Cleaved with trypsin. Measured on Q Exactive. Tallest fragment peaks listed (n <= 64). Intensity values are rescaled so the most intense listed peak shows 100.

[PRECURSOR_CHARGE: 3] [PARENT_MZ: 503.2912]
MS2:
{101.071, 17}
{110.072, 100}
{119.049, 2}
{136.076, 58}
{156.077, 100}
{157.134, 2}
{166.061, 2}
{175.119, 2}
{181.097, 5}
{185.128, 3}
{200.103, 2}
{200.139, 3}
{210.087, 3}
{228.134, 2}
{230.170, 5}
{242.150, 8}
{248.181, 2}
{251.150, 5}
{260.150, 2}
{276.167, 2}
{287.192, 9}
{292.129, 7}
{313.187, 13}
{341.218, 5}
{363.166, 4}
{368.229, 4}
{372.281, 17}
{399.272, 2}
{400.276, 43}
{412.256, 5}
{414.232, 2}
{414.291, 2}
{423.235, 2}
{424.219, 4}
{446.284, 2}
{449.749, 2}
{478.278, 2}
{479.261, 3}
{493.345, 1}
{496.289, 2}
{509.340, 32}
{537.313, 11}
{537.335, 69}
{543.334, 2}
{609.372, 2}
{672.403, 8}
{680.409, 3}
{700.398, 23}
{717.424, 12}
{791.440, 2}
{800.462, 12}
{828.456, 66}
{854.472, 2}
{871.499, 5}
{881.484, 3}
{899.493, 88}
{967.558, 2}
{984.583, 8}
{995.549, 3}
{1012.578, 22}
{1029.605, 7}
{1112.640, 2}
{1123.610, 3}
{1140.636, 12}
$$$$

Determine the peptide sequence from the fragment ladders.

Precursor at m/z 503.2912 and 3+, hence neutral mass 1506.852 Da.

The y ions, taken from the C-terminus, build up from water plus a proton (19.018):
y1 156.077: +137.059 = H
y3 368.229: +212.152 = possibly L/I + V (order not shown)
y4 496.289: +128.060 = Q
y5 609.372: +113.083 = L/I
y6 680.409: +71.037 = A
From the last y ion to the intact peptide (MH+): 827.45 = a gap of unknown composition

From the N-terminus, the b series, with one proton (1.007) as its origin:
b1 287.192: +286.185 = G with the terminal +229.16
b2 400.276: +113.084 = L/I
b3 537.335: +137.059 = H
b4 700.398: +163.063 = Y
b5 828.456: +128.058 = Q
b6 899.493: +71.037 = A
b7 1012.578: +113.085 = L/I
b8 1140.636: +128.058 = Q
Going from the last b ion to the whole peptide (MH+ minus water): 349.21 = a gap of unknown composition

Combined: [TMT6plex]-GLHYQALQ{212.152}H. These steps give only the mass of each gap. I and L are not distinguished.

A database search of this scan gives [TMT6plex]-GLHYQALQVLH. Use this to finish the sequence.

212.152 = VL (calculated 212.152)
The whole peptide comes to 1506.851 Da, against 1506.852 measured.

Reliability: 0.99
Identified fragments:
156.08: y(1)
110.07: Imm-H
899.49: b(6)
537.34: b(3)
828.46: b(5)
136.08: Imm-Y
400.28: b(2)
509.34: a(3)
700.40: b(4)
1012.58: b(7)
101.07: Imm-Q
372.28: a(2)
313.19: internal-QAL
800.46: a(5)
1140.64: b(8)
287.19: b(1)
672.40: a(4)
984.58: a(7)
242.15: internal-LQ
292.13: internal-YQ
251.15: y(2)-H2O
412.26: internal-ALQV
230.17: tag ion
871.50: a(6)
341.22: internal-LQV
368.23: y(3)
363.17: internal-YQA
881.48: b(6)-H2O
479.26: y(4)-NH3
1123.61: b(8)-NH3
680.41: y(6)
200.14: internal-QV-CO
185.13: internal-AL
995.55: b(7)-NH3
228.13: internal-QV
609.37: y(5)
157.13: internal-AL-CO
200.10: internal-QA
791.44: y(7)-NH3
478.28: y(4)-H2O
1112.64: a(8)
496.29: y(4)